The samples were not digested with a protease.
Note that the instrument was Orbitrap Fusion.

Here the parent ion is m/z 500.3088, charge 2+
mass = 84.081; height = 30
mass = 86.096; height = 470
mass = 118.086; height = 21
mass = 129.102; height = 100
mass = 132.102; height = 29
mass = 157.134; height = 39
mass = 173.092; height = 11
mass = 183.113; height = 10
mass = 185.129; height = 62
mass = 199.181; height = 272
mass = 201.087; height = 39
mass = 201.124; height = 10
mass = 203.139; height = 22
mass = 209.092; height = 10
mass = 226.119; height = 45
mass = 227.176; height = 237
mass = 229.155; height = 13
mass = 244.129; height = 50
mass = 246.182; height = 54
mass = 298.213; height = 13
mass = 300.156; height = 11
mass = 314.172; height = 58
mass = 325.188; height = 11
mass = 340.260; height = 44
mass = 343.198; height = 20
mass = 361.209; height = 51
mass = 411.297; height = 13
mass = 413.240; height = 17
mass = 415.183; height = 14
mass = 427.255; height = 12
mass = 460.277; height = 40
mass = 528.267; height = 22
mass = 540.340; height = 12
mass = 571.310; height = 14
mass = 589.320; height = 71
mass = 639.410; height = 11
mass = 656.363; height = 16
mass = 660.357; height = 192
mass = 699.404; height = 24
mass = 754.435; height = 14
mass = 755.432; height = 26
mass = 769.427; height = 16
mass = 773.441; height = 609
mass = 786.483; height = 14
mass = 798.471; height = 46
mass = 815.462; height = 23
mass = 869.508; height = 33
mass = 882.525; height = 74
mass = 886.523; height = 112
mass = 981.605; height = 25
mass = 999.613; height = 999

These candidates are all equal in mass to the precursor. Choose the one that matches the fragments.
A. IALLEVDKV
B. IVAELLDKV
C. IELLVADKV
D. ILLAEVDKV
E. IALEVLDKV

Which one? D, ILLAEVDKV.

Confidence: 0.99
Identified fragments: imm(K-17) 84.081, imm(L/I) 86.096, y1 118.086, int LA-28 157.134, int AE-28 173.092, int LA 185.129, a2 199.181, int AE 201.087, b2 227.176, y2-17 229.155, int DK 244.129, y2 246.182, int LLA 298.213, int AEV 300.156, int LAE 314.172, b3 340.260, y3-18 343.198, y3 361.209, b4 411.297, int LAEV 413.240, int AEVD 415.183, int LLAE 427.255, y4 460.277, b5 540.340, y5-18 571.310, y5 589.320, b6 639.410, y6 660.357, b7 754.435, y7-18 755.432, y7 773.441, b8 882.525, y8 886.523, prec 999.613